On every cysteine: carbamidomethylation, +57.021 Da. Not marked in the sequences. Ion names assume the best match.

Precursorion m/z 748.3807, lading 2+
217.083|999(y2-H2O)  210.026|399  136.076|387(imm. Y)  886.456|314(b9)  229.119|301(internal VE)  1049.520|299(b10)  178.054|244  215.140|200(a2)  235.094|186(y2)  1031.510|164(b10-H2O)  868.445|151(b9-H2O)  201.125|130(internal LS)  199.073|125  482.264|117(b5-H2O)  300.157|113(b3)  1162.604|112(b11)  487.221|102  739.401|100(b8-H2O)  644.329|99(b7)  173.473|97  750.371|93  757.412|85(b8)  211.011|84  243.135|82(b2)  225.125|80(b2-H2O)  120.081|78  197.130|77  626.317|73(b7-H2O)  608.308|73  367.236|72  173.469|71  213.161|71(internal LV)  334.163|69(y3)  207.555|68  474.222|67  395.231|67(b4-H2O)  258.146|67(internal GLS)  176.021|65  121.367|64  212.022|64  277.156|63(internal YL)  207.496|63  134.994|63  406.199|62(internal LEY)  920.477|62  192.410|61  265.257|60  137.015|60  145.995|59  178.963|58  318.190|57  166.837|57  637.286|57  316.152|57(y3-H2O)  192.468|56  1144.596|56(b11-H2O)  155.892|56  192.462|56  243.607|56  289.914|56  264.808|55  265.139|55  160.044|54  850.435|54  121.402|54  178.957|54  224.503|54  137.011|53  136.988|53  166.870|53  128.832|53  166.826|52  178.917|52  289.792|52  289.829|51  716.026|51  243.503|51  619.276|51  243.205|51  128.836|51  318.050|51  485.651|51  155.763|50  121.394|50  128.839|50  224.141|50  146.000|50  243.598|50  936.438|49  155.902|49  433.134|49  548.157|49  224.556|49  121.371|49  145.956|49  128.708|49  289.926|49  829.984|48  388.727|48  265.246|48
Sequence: ELGLSSGLEYLVES
Assignment confidence: very strong, 99%
Formula: C66H106N14O25
Calculated monoisotopic mass: 1494.7454 Da
Error: +1.0 ppm
Explained intensity: 48%
Backbone bonds with an ion: 8 of 13
Protein: Hypothetical (Diheme) protein (KsCSTR_07890, Q1PZE6)
Protein's organism: Kuenenia stuttgartiensis
Measured neutral mass: 1494.747 Da
Residues whose order the peaks leave open: E1-L2, L4-G7, E13-S14

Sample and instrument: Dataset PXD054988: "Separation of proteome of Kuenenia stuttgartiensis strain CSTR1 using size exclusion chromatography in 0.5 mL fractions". The sample was sourced from Candidatus Kuenenia stuttgartensis. Sample conditions: run type: fraction series; strain: CSTR1; material: cell extract; extract: size exclusion fraction F3 (0.5 mL); fraction: F3. The protease here was trypsin. Acquisition details: instrument Orbitrap Fusion, fragmentation HCD.